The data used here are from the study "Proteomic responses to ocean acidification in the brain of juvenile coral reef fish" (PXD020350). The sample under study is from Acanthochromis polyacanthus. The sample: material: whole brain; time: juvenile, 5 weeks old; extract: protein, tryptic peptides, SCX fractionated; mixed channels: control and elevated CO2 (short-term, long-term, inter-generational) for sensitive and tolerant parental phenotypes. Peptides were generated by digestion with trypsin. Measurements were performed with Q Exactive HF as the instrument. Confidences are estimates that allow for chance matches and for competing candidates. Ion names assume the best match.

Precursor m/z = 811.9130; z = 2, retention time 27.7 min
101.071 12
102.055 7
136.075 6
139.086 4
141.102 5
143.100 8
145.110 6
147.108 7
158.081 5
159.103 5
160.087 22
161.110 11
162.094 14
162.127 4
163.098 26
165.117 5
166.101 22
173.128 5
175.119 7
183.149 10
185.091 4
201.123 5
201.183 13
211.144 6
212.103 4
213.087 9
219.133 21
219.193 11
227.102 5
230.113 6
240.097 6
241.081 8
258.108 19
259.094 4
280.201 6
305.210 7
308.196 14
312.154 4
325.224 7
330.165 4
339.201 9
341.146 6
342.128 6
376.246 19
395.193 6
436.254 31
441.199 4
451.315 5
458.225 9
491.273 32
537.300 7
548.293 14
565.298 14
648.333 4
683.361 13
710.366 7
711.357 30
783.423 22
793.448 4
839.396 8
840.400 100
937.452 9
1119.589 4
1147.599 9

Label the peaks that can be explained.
[(101.07, "immonium Q"), (102.06, "immonium E"), (136.08, "immonium Y"), (201.12, "y2-H2O"), (219.13, "y2"), (305.21, "whole tag"), (308.20, "internal PPI"), (330.17, "y3-H2O"), (339.20, "internal PIQ"), (376.25, "b1"), (436.25, "internal PPIQ"), (458.23, "y4-H2O"), (491.27, "b2"), (548.29, "b3"), (565.30, "internal PPIQE"), (683.36, "a4"), (711.36, "b4"), (783.42, "y7"), (840.40, "b5"), (937.45, "b6"), (1119.59, "a8"), (1147.60, "b8")]

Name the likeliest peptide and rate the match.
[iTRAQ8plex]-ADGYEPPIQETV, probability 99%